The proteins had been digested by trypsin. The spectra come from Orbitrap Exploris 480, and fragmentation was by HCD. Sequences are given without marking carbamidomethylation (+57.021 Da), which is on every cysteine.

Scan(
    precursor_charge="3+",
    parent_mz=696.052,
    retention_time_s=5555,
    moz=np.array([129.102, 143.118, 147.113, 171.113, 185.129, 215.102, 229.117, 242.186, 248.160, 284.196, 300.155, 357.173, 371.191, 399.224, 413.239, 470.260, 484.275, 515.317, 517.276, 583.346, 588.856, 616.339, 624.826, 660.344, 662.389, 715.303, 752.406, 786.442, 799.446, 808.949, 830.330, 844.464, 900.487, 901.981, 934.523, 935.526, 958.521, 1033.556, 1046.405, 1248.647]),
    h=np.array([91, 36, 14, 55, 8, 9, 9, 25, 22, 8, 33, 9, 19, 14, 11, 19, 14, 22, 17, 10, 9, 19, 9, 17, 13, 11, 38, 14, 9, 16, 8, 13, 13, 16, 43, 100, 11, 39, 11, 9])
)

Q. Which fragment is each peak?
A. 147.113 [y1 +K], 248.160 [y2 +T], 515.317 [y5 +PAV], 662.389 [y6 +F], 799.446 [y7 +H], 1033.556 [y9 +PH], 1248.647 [y11 +SQ], 624.826 [y11 2+], 660.344 [y12 2+ +A], 752.406 [y14 2+ +LA], 808.949 [y15 2+ +I], 844.464 [y16 2+ +A], 901.981 [y17 2+ +D], 958.521 [y18 2+ +L], 171.113 [b2 +VA], 284.196 [b3 +L], 399.224 [b4 +D], 470.260 [b5 +A], 583.346 [b6 +I], 129.102 [y1-H2O], 143.118 [a2], 185.129 [internal AL], 229.117 [internal LD], 300.155 [internal ALD], 371.191 [internal ALDA], 413.239 [internal LDAI]

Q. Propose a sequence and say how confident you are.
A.
* VALDAILAASQPHHFPAVTK (99%)
Likely also present: HDYEGLDTDAANGLVDNLR, 3+, precursor 696.66. Ions: 517.276 [y4], 616.339 [y5], 715.303 [b6], 786.442 [y7], 830.330 [b7], 900.487 [y8], 1046.405 [b9]